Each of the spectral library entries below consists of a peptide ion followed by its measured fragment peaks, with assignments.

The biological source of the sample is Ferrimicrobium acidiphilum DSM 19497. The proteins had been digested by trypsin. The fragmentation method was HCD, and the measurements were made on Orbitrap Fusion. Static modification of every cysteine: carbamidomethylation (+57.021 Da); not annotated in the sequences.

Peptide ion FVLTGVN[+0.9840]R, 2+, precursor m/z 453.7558
120.081 ... 28 = F immonium
128.428 ... 1
129.102 ... 2
136.076 ... 3
158.091 ... 1 = y1-NH3
170.214 ... 1
173.380 ... 3
173.398 ... 14
173.548 ... 1
175.119 ... 8 = y1
185.165 ... 2
186.033 ... 1
198.700 ... 1
215.139 ... 3 = internal LT
219.149 ... 59 = a2
247.144 ... 27 = b2
321.685 ... 1 = y6-H2O++
348.808 ... 1
444.783 ... 2
446.236 ... 19 = y4
460.289 ... 2
461.288 ... 2
529.271 ... 2 = y5-H2O
547.285 ... 41 = y5
623.316 ... 6
642.360 ... 4 = y6-H2O
643.349 ... 4
660.238 ... 3
660.369 ... 100 = y6
759.437 ... 10 = y7
Confidence: 0.95

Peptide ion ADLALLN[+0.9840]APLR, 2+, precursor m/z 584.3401
123.874 ... 3
136.076 ... 4
154.860 ... 4
162.507 ... 4
173.394 ... 43
185.128 ... 10 = internal LA
186.124 ... 5
188.137 ... 3
192.809 ... 3
229.154 ... 8
272.160 ... 4 = a3
286.178 ... 6
298.211 ... 8 = internal LAL
300.156 ... 51 = b3
371.193 ... 43 = b4
385.255 ... 17 = y3
399.259 ... 5
413.240 ... 9 = internal DLAL
439.258 ... 7
456.293 ... 55 = y4
484.279 ... 18 = b5
571.322 ... 69 = y5
684.407 ... 100 = y6
797.491 ... 93 = y7
868.529 ... 44 = y8
981.619 ... 6 = y9
Confidence: 0.99

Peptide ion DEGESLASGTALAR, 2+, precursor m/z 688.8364
136.934 ... 2
140.487 ... 2
151.591 ... 3
156.123 ... 2
173.405 ... 6
187.071 ... 7 = internal EG
217.082 ... 12 = a2
245.076 ... 20 = b2
246.157 ... 3 = y2
274.103 ... 4 = a3
290.697 ... 3
302.098 ... 17 = b3
403.146 ... 4 = a4
408.461 ... 3
430.280 ... 4 = y4
431.141 ... 11 = b4
484.212 ... 3
498.219 ... 5
500.162 ... 7 = b5-H2O
531.326 ... 6 = y5
557.797 ... 4 = y12-H2O++
588.346 ... 25 = y6
595.239 ... 4
603.273 ... 4
613.248 ... 8 = b6-H2O
631.256 ... 5 = b6
675.378 ... 64 = y7
675.500 ... 3
679.836 ... 5 = precursor-H2O++
680.328 ... 7 = precursor-NH3++
684.281 ... 6 = b7-H2O
702.292 ... 3 = b7
746.416 ... 100 = y8
789.327 ... 3 = b8
859.498 ... 31 = y9
946.530 ... 61 = y10
1075.568 ... 8 = y11
1131.010 ... 3
1132.597 ... 21 = y12
1133.619 ... 6
Confidence: 0.99

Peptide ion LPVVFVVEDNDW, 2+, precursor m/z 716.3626
132.080 ... 10
142.028 ... 9
149.388 ... 10
155.913 ... 10
164.227 ... 9
173.385 ... 86
173.404 ... 100
188.071 ... 54
203.046 ... 10
205.097 ... 26 = y1
222.299 ... 11
296.197 ... 14 = internal PVV
320.124 ... 20 = y2
409.281 ... 16 = b4
417.153 ... 14
542.335 ... 19 = internal PVVFV
556.354 ... 25 = b5
639.681 ... 15
655.423 ... 50 = b6
754.487 ... 23 = b7
852.945 ... 15
860.509 ... 16
1112.621 ... 14
1227.627 ... 26 = b11
Confidence: 0.99